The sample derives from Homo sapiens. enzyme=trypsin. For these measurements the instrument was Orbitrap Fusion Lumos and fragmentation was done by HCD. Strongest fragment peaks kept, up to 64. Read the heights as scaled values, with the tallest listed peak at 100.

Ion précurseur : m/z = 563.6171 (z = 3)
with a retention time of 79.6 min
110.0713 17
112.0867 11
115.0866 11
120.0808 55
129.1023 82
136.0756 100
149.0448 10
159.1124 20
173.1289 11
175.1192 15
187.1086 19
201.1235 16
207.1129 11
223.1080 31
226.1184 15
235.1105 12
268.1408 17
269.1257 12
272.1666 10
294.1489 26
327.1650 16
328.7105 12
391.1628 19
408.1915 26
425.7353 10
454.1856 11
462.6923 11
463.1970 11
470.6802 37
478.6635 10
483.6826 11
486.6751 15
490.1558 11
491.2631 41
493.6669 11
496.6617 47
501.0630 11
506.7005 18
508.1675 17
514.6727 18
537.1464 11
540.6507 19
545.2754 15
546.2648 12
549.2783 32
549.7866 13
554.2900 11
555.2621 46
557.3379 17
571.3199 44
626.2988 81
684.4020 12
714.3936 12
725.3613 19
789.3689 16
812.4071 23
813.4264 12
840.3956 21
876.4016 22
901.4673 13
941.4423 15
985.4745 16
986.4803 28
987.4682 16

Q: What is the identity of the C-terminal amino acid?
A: K, that is, lysine.

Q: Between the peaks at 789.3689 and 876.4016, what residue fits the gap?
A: A residue mass of 87.0320, that of serine (S), matches the observed gap of 87.0327.

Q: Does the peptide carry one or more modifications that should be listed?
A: Yes. Mods: oxidation on M14.

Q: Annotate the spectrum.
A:
- imm F, 120.0808
- y1-H2O, 129.1023
- imm Y, 136.0756
- a2, 159.1124
- b2, 187.1086
- y2, 294.1489
- y3-NH3, 391.1628
- y3, 408.1915
- y4-CH4SO, 491.2631
- b6-NH3, 554.2900
- y4, 555.2621
- b6, 571.3199
- y5, 626.2988
- b7, 684.4020
- y6-CH4SO, 725.3613
- y6, 789.3689
- y7, 876.4016
- y8-CH4SO, 941.4423

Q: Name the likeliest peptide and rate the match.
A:
1. VSAKNALESYAFNM[Oxidation]K, 0.99

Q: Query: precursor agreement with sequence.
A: The theoretical m/z is 563.6153, which gives an error of +3.3 ppm.

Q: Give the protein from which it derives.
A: Heat shock 70 kDa protein 1A (HSPA1A, P0DMV8), residues 536 to 550.

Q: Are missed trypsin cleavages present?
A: 1 in total, after K4.